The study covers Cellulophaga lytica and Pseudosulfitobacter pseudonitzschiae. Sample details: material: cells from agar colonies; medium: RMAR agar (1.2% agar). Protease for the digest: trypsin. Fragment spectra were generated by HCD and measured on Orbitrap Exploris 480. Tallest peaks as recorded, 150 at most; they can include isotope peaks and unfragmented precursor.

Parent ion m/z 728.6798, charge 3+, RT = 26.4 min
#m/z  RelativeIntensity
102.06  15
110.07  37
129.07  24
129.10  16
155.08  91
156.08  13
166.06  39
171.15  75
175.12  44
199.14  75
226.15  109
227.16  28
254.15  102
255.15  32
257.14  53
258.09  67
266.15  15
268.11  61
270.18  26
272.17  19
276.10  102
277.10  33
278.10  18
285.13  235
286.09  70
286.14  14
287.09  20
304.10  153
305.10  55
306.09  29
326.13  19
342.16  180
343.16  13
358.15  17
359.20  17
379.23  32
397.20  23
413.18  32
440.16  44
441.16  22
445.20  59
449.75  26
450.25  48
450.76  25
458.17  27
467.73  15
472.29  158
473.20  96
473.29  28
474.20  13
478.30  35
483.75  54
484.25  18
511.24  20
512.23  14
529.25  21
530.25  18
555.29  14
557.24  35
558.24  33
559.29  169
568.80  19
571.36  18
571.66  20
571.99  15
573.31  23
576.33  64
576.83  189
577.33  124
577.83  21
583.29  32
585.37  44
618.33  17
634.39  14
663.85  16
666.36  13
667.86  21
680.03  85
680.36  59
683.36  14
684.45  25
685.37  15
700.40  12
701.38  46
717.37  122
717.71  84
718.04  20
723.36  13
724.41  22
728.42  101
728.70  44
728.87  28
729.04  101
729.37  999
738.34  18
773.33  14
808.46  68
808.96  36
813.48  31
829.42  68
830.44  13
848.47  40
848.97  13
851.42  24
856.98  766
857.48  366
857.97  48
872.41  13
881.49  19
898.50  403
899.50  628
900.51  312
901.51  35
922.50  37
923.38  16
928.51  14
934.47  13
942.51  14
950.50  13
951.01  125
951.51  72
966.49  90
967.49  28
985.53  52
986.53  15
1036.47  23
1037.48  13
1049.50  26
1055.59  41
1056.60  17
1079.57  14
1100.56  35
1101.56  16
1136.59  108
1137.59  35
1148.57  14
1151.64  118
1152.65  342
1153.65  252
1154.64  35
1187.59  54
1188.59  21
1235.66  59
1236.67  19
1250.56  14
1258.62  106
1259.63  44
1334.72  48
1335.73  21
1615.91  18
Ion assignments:
- y7, 934.47
- y7(2+), 467.73
- y8 +D, 1049.50
- y9 +V, 1148.57
- b8, 923.38
- b9 +I, 1036.47
- b11 +VD, 1250.56
- y1-18, 129.10
- imm E, 102.06
Call: TSDNYRDAIVDWDKTQEK [tentative]
Precursor neutral mass: 2183.018 Da
Probably mixed in: FHGMPPAIVVGIHQQAQQAR, charge 3, m/z 729.05; its peaks: y1 175.12, b2 285.13, b3 342.16, b4 473.20, y5 573.31, b7 738.34, y7 829.42, b8 851.42, b9 950.50, y8 966.49, y9 1079.57, y10 1136.59, y11 1235.66, y12 1334.72, y15 1615.91